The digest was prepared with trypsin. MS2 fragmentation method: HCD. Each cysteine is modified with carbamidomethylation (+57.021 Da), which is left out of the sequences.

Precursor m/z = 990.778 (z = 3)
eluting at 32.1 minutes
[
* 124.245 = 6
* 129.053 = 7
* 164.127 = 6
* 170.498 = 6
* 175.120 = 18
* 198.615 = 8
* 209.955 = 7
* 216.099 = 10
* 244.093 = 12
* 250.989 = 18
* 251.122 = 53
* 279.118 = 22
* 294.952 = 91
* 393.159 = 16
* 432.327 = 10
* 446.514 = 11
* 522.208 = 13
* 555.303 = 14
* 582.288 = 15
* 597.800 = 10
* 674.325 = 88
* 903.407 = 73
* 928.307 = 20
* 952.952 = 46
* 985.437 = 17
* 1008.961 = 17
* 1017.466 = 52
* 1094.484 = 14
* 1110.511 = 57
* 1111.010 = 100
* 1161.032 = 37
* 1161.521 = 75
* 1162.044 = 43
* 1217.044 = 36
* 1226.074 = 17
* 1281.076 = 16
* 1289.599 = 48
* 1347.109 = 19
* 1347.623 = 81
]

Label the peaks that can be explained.
y1 +R (175.120), y4 +HKD (555.303), y10^2 (582.288), y12 +PS (1347.623), y12^2 (674.325), y16^2 (903.407), y17^2 +V (952.952), y18^2 +E (1017.466), y19^2 +W (1110.511), y20^2 +T (1161.032), y22^2 +EQ (1289.599), b2 +MF (279.118), b3 +N (393.159), b4 +E (522.208), y18-NH3^2 (1008.961), y22-NH3^2 (1281.076), a2 (251.122), int(SQ) (216.099), int(NE) (244.093), y19^2 isotope (1111.010)

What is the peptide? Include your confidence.
MFNEQTWEVSQQDPSHGEVGEHKDR, 99%

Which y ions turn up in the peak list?
y1, y4, y10, y12, y16, y17, y18, y19, y20 and y22.

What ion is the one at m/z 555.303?
What appears at m/z 555.303 is y4, namely the last 4 residues (HKDR), charge 1+.

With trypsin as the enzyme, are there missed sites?
The missed-cleavage count is 1, with no cut after K23.